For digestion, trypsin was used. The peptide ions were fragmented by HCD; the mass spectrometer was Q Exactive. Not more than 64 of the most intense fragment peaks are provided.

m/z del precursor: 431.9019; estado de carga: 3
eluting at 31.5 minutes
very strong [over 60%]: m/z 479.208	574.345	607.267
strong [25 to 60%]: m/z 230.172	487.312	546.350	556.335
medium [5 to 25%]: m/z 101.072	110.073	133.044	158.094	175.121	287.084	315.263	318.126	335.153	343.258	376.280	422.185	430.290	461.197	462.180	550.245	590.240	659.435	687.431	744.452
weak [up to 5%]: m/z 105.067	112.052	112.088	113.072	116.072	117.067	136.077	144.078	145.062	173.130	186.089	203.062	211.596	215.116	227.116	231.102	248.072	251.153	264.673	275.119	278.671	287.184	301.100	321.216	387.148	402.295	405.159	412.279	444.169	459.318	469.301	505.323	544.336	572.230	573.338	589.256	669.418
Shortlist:
* (+229.16)-LSGSLGAGSC(+57.02)R - 99%
Mods: a TMT 6/10/11-plex tag on the N-terminus and carbamidomethylation on C10
Elemental formula: C49[13C]4H93N16[15N]O18S
Monoisotopic mass: 1292.6710 Da
Precursor mass error: +10.0 ppm
Matched intensity: 86%
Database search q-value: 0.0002
From protein: Keratin, type I cytoskeletal 17 (Krt17, Q9QWL7)
Precursor neutral mass: 1292.684 Da
Residues the ladder does not order: none
Fragment ions:
175.121 y1
335.153 y2
422.185 y3
211.596 y3++
479.208 y4
550.245 y5
607.267 y6
343.258 b1
430.290 b2
487.312 b3
574.345 b4
687.431 b5
744.452 b6
158.094 y1-NH3
318.126 y2-NH3
405.159 y3-NH3
461.197 y4-H2O
462.180 y4-NH3
231.102 y4-H2O++
589.256 y6-H2O
590.240 y6-NH3
412.279 b2-H2O
469.301 b3-H2O
556.335 b4-H2O
669.418 b5-H2O
315.263 a1
402.295 a2
459.318 a3
546.350 a4
659.435 a5
117.067 int SG-CO
145.062 int SG
186.089 int GAG
248.072 int SC(+57.02)
112.088 Imm-R-NH3
133.044 Imm-C(cam)
230.172 tag ion